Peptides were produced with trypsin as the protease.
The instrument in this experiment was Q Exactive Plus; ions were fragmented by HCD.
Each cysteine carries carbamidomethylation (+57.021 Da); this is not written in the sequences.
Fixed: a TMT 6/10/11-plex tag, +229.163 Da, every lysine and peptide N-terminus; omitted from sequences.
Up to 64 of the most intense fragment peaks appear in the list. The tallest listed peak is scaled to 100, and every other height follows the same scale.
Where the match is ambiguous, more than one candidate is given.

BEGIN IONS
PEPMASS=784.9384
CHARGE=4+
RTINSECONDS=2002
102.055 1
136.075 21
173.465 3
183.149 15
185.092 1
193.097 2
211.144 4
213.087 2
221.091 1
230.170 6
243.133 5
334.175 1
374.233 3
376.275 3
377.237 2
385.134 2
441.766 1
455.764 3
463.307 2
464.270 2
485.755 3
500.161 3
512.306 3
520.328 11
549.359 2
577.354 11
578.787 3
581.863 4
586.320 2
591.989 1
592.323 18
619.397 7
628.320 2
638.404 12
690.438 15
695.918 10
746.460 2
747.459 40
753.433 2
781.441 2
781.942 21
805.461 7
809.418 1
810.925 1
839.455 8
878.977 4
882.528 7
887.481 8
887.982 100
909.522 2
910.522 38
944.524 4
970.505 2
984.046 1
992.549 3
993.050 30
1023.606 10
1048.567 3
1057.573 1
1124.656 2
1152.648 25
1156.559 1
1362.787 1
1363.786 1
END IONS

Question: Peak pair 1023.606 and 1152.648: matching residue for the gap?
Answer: The gap comes to 129.042. The residue that fits is glutamate (E), residue mass 129.043.

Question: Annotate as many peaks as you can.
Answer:
376.275 → y1+ +K
463.307 → y2+ +S
520.328 → y3+ +G
619.397 → y4+ +V
805.461 → y6+ +GE
581.863 → y7++ +K
638.404 → y8++ +L
695.918 → y9++ +D
753.433 → y10++ +D
781.942 → y11++ +G
839.455 → y12++ +D
887.982 → y13++ +P
592.323 → y13+++
944.524 → y14++ +I
993.050 → y15++ +P
1057.573 → y16++ +E
377.237 → b1+ +F
464.270 → b2+ +S
577.354 → b3+ +L
690.438 → b4+ +I
747.459 → b5+ +G
910.522 → b6+ +Y
1023.606 → b7+ +L
1152.648 → b8+ +E
1362.787 → b10+ +PI
878.977 → y13-H2O++
984.046 → y15-H2O++
1048.567 → y16-H2O++
549.359 → a3+
882.528 → a6+
1124.656 → a8+
183.149 → int PI-CO
185.092 → int PD-CO
193.097 → int GY-CO
211.144 → int PI
213.087 → int PD
221.091 → int GY
243.133 → int LE
334.175 → int IGY
385.134 → int PDGD
500.161 → int PDGDD
102.055 → imm. E
136.075 → imm. Y
230.170 → whole tag
1363.786 → b10+ isotope

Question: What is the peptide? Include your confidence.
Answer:
1. FSLIGYLEPIPDGDDLKGEVGSK - 0.99

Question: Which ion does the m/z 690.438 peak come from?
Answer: m/z 690.438 is labelled b4+, which refers to the first 4 residues (FSLI), charge 1+.

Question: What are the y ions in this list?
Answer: y1, y2, y3, y4, y6, y7, y8, y9, y10, y11, y12, y13, y14, y15 and y16.